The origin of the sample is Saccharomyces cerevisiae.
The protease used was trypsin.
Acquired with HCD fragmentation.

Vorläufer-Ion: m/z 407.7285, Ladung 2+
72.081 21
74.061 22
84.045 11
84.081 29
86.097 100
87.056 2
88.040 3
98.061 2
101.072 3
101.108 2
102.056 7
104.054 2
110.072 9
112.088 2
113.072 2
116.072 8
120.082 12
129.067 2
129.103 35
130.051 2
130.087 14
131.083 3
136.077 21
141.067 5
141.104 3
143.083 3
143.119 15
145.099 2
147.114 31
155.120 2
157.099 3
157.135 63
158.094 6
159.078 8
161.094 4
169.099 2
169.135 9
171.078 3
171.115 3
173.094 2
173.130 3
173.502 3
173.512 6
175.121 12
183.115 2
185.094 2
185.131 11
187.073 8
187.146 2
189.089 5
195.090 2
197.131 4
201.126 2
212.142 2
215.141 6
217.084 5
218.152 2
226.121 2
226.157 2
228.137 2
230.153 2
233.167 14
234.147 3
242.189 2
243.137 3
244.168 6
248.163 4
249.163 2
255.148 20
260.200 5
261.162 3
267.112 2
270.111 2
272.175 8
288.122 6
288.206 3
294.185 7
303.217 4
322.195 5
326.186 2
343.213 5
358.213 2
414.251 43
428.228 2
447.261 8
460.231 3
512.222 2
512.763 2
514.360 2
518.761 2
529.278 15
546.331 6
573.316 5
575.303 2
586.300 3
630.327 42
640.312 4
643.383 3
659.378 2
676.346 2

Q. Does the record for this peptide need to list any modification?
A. Modifications to report: none.

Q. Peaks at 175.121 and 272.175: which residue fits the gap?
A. Spacing 97.054 -> proline (P), residue mass 97.053.

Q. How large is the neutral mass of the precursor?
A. Neutral mass = 2 × (m/z − 1.00728) = 813.442 Da.

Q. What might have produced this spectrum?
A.
* AITDAAPR (very high, 99%)

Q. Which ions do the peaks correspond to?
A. 74.061 -> imm(T) | 86.097 -> imm(L/I) | 88.040 -> imm(D) | 112.088 -> imm(R-NH3) | 157.135 -> a2 | 158.094 -> y1-NH3 | 175.121 -> y1 | 185.131 -> b2 | 255.148 -> y2-NH3 | 270.111 -> internal TDA-H2O | 272.175 -> y2 | 288.122 -> internal TDA | 326.186 -> y3-NH3 | 343.213 -> y3 | 414.251 -> y4 | 529.278 -> y5 | 630.327 -> y6

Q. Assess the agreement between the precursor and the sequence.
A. Expected m/z 407.7245; deviation +9.8 ppm.

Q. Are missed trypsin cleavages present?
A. No missed sites.